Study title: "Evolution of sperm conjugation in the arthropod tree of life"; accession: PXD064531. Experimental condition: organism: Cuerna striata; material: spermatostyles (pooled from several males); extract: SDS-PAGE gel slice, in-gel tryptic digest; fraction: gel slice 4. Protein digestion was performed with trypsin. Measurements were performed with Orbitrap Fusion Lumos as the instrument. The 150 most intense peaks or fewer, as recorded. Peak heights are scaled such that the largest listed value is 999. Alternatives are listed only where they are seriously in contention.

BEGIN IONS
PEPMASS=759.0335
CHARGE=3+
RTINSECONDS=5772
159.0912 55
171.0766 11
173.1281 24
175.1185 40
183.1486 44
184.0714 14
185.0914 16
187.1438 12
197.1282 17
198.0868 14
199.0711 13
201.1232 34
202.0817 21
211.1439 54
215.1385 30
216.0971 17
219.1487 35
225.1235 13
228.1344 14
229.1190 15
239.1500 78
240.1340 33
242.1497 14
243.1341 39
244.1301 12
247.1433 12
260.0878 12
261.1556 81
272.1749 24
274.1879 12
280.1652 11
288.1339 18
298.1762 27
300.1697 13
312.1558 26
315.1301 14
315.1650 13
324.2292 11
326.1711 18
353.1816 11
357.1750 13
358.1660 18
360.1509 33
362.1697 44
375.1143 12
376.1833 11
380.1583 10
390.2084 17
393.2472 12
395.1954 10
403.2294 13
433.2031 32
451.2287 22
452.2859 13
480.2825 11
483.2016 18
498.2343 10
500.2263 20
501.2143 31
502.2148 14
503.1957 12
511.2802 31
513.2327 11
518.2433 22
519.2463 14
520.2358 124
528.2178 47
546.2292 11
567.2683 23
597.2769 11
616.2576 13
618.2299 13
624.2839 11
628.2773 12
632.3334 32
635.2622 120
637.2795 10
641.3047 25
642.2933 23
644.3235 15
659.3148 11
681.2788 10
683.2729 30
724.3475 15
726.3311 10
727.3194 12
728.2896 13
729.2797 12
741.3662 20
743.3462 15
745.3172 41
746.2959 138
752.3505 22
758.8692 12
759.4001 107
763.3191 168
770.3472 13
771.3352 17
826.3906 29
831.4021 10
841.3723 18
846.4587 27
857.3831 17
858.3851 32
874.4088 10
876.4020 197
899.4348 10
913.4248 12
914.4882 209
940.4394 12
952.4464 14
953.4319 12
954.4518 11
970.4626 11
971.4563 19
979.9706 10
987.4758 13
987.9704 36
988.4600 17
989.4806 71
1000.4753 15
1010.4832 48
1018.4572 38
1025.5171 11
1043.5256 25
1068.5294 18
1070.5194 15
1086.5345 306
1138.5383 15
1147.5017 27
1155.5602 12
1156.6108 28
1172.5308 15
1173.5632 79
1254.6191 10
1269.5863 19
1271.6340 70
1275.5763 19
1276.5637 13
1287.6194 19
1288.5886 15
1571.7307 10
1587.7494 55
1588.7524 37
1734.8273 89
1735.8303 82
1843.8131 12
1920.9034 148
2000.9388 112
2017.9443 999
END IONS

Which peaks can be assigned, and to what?
y2 +NK 261.1556 | y3 +D 376.1833 | y4 +G 433.2031 | y5 +S 520.2358 | y6 +D 635.2622 | y7 +Q 763.3191 | y8 +I 876.4020 | y9 +L 989.4806 | y10 +P 1086.5345 | y11 +S 1173.5632 | y12 +N 1287.6194 | b4 360.1509 | b5 +W 546.2292 | b6 +L 659.3148 | b9 +ESL 988.4600 | y2-NH3 244.1301 | y3-H2O 358.1660 | y6-NH3 618.2299 | y7-H2O 745.3172 | y7-NH3 746.2959 | y8-H2O 858.3851 | y10-H2O 1068.5294 | y11-H2O 1155.5602 | y18-NH3²⁺ 1000.4753 | b5-H2O 528.2178 | b6-H2O 641.3047 | b6-NH3 642.2933 | b7-H2O 770.3472 | b7-NH3 771.3352 | b8-H2O 857.3831 | b9-H2O 970.4626 | b9-NH3 971.4563 | b11-NH3 1172.5308 | b12-NH3 1269.5863 | int. DSG 260.0878 | int. SPL-H2O 280.1652 | int. SPL 298.1762 | int. SLN 315.1650 | int. PLI 324.2292 | int. IQD 357.1750 | int. DSGD 375.1143 | int. PLIQ 452.2859 | immonium W 159.0912

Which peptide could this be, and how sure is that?
GSNTWLESLNSPLIQDSGDNK
P(correct): 99%

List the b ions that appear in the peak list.
b4, b5, b6 and b9.